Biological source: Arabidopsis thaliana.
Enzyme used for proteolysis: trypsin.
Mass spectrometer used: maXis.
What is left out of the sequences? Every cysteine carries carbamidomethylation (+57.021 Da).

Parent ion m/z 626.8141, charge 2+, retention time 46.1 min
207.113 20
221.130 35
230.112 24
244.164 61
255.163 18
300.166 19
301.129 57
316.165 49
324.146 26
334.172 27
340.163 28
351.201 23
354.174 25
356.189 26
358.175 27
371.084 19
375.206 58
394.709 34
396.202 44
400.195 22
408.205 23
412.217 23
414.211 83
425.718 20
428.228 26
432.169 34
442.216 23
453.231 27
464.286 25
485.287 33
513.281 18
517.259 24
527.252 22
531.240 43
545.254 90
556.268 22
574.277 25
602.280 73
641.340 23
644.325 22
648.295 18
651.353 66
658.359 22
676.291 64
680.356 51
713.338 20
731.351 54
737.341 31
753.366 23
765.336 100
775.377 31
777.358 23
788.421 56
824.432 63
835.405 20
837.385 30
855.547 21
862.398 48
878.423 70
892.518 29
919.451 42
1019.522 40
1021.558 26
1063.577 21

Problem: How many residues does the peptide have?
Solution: Length: 10 residues.

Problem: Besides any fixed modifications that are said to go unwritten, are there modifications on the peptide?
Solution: None to report.

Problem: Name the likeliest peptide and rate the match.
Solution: FSVMHYLMPK - 99%

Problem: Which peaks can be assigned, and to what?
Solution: [(207.113, "a2"), (244.164, "y2"), (316.165, "b3-18"), (334.172, "b3"), (358.175, "y3-17"), (375.206, "y3"), (394.709, "y6^2+"), (414.211, "internal HYL"), (432.169, "internal MHY"), (531.240, "internal VMHY"), (545.254, "internal MHYL"), (574.277, "a5"), (602.280, "b5"), (651.353, "y5"), (737.341, "a6"), (765.336, "b6"), (788.421, "y6"), (878.423, "b7"), (919.451, "y7")]